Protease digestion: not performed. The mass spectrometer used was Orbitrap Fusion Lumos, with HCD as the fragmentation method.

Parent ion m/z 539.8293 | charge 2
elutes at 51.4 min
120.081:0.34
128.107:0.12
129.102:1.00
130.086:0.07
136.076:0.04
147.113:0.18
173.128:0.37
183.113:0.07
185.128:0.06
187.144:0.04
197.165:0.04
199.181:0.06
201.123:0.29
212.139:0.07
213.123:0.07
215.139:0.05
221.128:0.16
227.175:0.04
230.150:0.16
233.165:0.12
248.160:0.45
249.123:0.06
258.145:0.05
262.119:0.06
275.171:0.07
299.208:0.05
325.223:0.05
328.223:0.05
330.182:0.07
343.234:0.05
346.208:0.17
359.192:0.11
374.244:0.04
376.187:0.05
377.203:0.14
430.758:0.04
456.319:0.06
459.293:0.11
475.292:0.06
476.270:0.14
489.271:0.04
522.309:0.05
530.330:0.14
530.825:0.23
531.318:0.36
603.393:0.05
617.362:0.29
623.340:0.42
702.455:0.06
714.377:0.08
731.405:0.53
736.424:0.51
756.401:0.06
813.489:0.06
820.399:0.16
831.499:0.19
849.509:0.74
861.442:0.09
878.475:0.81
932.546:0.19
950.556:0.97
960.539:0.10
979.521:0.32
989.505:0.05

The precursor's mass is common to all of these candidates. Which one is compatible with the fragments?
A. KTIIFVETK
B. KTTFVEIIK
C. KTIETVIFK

The answer is KTIIFVETK, option A.

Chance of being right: 0.99
What each peak is:
m/z 147.11: y1
m/z 248.16: y2
m/z 377.20: y3
m/z 476.27: y4
m/z 623.34: y5
m/z 736.42: y6
m/z 849.51: y7
m/z 950.56: y8
m/z 230.15: b2
m/z 343.23: b3
m/z 456.32: b4
m/z 603.39: b5
m/z 702.46: b6
m/z 831.50: b7
m/z 932.55: b8
m/z 129.10: y1-H2O
m/z 130.09: y1-NH3
m/z 359.19: y3-H2O
m/z 212.14: b2-H2O
m/z 213.12: b2-NH3
m/z 325.22: b3-H2O
m/z 813.49: b7-H2O
m/z 530.83: precursor-H2O++
m/z 531.32: precursor-NH3++
m/z 187.14: internal-TI-CO
m/z 199.18: internal-II-CO
m/z 215.14: internal-TI
m/z 227.18: internal-II
m/z 328.22: internal-TII
m/z 374.24: internal-IIF
m/z 376.19: internal-FVE
m/z 475.29: internal-TIIF
m/z 489.27: internal-IFVE
m/z 120.08: immonium F